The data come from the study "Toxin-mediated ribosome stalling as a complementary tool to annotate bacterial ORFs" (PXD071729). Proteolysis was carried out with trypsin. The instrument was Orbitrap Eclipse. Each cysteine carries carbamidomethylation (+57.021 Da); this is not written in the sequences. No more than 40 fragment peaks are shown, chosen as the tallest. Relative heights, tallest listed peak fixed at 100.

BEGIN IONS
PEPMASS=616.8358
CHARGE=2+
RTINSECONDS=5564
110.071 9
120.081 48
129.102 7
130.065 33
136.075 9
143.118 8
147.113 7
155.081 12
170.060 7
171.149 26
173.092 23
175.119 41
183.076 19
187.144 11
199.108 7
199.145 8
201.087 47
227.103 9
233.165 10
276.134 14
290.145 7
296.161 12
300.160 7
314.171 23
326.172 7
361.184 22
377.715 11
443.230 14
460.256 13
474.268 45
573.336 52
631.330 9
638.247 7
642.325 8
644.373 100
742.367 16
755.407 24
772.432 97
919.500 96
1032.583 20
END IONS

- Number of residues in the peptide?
  A total of 11 residues.

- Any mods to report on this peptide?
  No, nothing to report.

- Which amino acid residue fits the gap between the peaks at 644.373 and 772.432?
  Observed 128.059, residue mass 128.059, matched to glutamine (Q).

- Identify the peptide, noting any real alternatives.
  EALFQAVIADR
Confidence: 99%

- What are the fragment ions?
  120.08 = F immonium; 173.09 = a2; 175.12 = y1; 183.08 = b2-H2O; 201.09 = b2; 276.13 = internal FQ; 290.15 = y2; 296.16 = b3-H2O; 314.17 = b3; 361.18 = y3; 377.72 = y7-H2O^2+; 443.23 = b4-H2O; 460.26 = y8^2+; 474.27 = y4; 573.34 = y5; 642.33 = b6-H2O; 644.37 = y6; 755.41 = y7-NH3; 772.43 = y7; 919.50 = y8; 1032.58 = y9

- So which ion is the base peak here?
  The peak at m/z 644.373 belongs to y6, i.e. the last 6 residues (AVIADR), charge 1+.

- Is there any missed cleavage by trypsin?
  There are none.

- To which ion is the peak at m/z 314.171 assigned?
  The ion b3 gives the peak at m/z 314.171; it corresponds to the first 3 residues (EAL), charge 1+.